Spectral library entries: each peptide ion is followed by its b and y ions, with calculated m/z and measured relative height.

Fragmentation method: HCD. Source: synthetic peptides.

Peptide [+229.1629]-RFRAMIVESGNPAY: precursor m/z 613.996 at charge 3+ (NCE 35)
> (182.081 | 7) [y1]
> (253.118 | 3) [y2]
> (350.171 | 6) [y3]
> (386.271 | 1) [b1]
> (502.805 | 2) [b6²⁺]
> (552.339 | 2) [b7²⁺]
> (616.860 | 9) [b8²⁺]
> (660.376 | 3) [b9²⁺]
> (688.887 | 21) [b10²⁺]
> (745.909 | 100) [b11²⁺]
> (794.435 | 3) [b12²⁺]
> (829.954 | 2) [b13²⁺]

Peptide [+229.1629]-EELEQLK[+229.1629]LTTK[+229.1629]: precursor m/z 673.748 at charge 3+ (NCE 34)
> (359.213 | 32) [b1]
> (376.276 | 27) [y1]
> (477.323 | 27) [y2]
> (488.255 | 36) [b2]
> (524.860 | 27) [y5²⁺]
> (578.371 | 55) [y3]
> (581.402 | 23) [y6²⁺]
> (601.339 | 18) [b3]
> (645.431 | 50) [y7²⁺]
> (664.895 | 100) [b7²⁺]
> (691.455 | 55) [y4]
> (709.953 | 23) [y8²⁺]
> (721.437 | 45) [b8²⁺]
> (730.382 | 32) [b4]
> (766.495 | 32) [y9²⁺]
> (771.961 | 23) [b9²⁺]
> (822.485 | 14) [b10²⁺]
> (831.016 | 27) [y10²⁺]
> (858.441 | 18) [b5]
> (971.525 | 9) [b6]
> (1048.713 | 5) [y5]

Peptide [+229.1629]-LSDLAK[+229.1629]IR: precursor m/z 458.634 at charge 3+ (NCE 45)
> (175.119 | 62) [y1]
> (288.203 | 7) [y2]
> (343.254 | 19) [b1]
> (358.753 | 1) [y4²⁺]
> (415.295 | 17) [y5²⁺]
> (430.286 | 17) [b2]
> (516.324 | 3) [y7²⁺]
> (543.850 | 4) [b6²⁺]
> (545.313 | 100) [b3]
> (600.392 | 2) [b7²⁺]
> (645.461 | 2) [y3]
> (658.397 | 21) [b4]
> (716.498 | 4) [y4]
> (729.434 | 11) [b5]
> (829.582 | 4) [y5]
> (944.609 | 2) [y6]
> (1031.641 | 5) [y7]

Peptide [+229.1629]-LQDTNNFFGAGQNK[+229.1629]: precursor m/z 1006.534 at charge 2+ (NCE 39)
> (343.254 | 66) [b1]
> (376.276 | 44) [y1]
> (471.313 | 39) [b2]
> (490.319 | 39) [y2]
> (586.340 | 100) [b3]
> (618.377 | 13) [y3]
> (675.399 | 46) [y4]
> (687.387 | 17) [b4]
> (746.436 | 21) [y5]
> (801.430 | 23) [b5]
> (803.457 | 53) [y6]
> (915.473 | 41) [b6]
> (950.526 | 28) [y7]
> (1062.542 | 24) [b7]
> (1097.594 | 12) [y8]
> (1209.610 | 14) [b8]
> (1211.637 | 10) [y9]
> (1266.632 | 13) [b9]
> (1325.680 | 5) [y10]
> (1337.669 | 8) [b10]
> (1394.690 | 4) [b11]
> (1426.728 | 7) [y11]
> (1522.749 | 3) [b12]
> (1541.755 | 3) [y12]
> (1636.792 | 2) [b13]
> (1669.813 | 2) [y13]